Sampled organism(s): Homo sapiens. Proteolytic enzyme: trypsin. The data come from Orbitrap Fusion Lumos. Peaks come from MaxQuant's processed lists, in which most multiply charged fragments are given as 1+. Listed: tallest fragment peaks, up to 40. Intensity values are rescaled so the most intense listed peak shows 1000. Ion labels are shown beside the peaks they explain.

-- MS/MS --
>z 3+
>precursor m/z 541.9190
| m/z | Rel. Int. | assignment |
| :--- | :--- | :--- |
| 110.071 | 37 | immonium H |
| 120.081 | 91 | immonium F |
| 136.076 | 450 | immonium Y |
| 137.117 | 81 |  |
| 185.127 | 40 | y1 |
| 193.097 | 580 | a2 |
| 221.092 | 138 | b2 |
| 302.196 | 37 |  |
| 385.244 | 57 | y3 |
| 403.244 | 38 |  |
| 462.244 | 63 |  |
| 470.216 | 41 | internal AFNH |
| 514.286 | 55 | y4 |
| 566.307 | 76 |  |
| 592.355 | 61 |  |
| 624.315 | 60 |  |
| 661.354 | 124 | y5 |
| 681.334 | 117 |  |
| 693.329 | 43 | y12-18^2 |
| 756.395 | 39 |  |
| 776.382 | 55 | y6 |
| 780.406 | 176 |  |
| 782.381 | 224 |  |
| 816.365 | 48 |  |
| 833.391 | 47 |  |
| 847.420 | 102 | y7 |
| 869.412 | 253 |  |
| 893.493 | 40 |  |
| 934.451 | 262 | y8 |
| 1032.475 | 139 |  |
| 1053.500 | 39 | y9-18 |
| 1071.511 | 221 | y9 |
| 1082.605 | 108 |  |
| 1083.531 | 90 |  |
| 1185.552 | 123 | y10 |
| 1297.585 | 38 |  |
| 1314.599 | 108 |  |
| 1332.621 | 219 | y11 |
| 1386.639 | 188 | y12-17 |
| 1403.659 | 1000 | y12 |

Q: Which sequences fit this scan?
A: GYAFNHSADFETVR[Label:13C(6)15N(4)] (prob. 0.99)

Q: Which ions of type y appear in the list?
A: y1, y3, y4, y5, y6, y7, y8, y9, y10, y11 and y12.